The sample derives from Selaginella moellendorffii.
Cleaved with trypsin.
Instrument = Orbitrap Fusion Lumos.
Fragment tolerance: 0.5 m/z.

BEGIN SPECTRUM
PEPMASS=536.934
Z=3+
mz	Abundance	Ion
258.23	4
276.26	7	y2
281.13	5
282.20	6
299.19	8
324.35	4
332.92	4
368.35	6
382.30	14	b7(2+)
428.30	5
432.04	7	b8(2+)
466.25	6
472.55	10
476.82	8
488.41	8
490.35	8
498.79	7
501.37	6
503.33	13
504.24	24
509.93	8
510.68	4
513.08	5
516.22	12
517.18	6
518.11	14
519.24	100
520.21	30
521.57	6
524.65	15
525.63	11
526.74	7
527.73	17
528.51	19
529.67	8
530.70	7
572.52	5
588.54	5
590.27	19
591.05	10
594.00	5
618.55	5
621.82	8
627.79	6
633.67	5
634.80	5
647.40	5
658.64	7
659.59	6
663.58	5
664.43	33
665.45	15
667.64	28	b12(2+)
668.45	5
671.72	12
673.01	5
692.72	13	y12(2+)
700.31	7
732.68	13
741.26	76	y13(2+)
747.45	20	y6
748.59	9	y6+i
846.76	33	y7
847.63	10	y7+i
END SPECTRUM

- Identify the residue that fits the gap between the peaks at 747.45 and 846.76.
  Delta = 99.31; match: valine (V) (residue mass 99.07).

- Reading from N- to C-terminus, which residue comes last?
  K, that is, lysine.

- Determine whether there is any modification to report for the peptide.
  No.

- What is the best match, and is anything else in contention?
  KPGEDHVVNVEEEK - firm

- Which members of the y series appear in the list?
  y2, y6, y7, y12 and y13.

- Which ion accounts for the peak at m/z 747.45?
  The peak at m/z 747.45 is assigned to y6, which represents the last 6 residues (NVEEEK), charge 1+.

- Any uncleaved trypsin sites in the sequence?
  No missed sites.

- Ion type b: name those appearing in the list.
  b7, b8 and b12.